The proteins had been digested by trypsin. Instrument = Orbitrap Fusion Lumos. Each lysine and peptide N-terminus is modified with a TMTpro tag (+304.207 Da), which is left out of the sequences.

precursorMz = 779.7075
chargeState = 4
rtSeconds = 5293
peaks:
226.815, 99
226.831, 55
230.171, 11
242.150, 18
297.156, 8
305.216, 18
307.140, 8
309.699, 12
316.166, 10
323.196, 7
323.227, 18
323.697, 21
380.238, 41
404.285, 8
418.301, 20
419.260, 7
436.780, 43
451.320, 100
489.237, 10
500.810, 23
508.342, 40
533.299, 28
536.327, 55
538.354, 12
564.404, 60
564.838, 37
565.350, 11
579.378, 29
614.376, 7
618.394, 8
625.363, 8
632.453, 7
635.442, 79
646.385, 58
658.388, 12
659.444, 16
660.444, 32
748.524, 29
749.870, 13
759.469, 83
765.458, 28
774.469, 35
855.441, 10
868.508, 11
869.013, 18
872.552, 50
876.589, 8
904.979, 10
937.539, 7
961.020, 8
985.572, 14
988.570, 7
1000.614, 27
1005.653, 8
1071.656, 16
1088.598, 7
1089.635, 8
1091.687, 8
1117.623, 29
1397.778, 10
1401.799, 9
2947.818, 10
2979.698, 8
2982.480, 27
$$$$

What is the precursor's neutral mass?
Take the m/z, subtract 1.00728, multiply what remains by 4, and you get 3114.801 Da.

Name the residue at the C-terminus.
Lysine, written K.

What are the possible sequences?
1) NNILLQAGVSVLGQANQSQQLALK (confidence 0.99)

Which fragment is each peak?
305.22 cleaved tag
419.26 b1
451.32 y1
533.30 b2
564.40 y2
618.39 a3
635.44 y3
646.39 b3
658.39 y9-H2O²⁺
748.52 y4
759.47 b4
872.55 b5
876.59 y5
985.57 y16-H2O²⁺
1000.61 b6
1071.66 b7
1091.69 y7

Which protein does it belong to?
Flagellin (B9G79_16260, A0A1Z3NC17), residues 251 to 274 (not unique: other genes encoding it, 4).